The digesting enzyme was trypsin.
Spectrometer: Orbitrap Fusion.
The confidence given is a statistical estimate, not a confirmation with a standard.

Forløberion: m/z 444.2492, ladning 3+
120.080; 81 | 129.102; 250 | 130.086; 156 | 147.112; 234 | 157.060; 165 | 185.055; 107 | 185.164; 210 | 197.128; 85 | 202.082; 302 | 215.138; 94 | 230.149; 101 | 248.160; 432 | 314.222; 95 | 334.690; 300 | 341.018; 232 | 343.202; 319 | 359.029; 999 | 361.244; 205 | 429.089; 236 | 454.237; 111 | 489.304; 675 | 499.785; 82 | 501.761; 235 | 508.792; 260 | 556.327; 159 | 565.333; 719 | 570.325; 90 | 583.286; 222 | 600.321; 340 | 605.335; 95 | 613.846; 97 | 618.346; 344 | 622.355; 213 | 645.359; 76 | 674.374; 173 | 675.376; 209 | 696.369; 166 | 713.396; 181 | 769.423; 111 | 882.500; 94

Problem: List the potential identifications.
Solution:
- SNIRELEGALTK - firm, 99%

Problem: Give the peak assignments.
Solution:
129.102 y1-H2O
130.086 y1-NH3
147.112 y1
185.055 b2-NH3
197.128 int(LT-H2O)
202.082 b2
215.138 int(LT)
230.149 y2-H2O
248.160 y2
361.244 y3
454.237 b4-NH3
489.304 y5
499.785 y9-H2O++
508.792 y9++
556.327 y10-H2O++
565.333 y10++
583.286 b5-NH3
613.846 y11-NH3++
618.346 y6
622.355 y11++
696.369 b6-NH3
713.396 b6

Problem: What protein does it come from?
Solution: Chromosomal replication initiator protein DnaA (dnaA, A0A3E2V1T2, Enterocloster citroniae), residues 318 to 329 (not unique: other genes encoding it, 2).

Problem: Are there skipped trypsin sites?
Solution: Cleavage was missed after R4, for a total of 1.

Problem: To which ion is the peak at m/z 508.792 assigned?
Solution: It is y9++ at m/z 508.792: the last 9 residues (RELEGALTK), charge 2+.

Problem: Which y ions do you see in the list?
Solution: y1, y2, y3, y5, y6, y9, y10 and y11.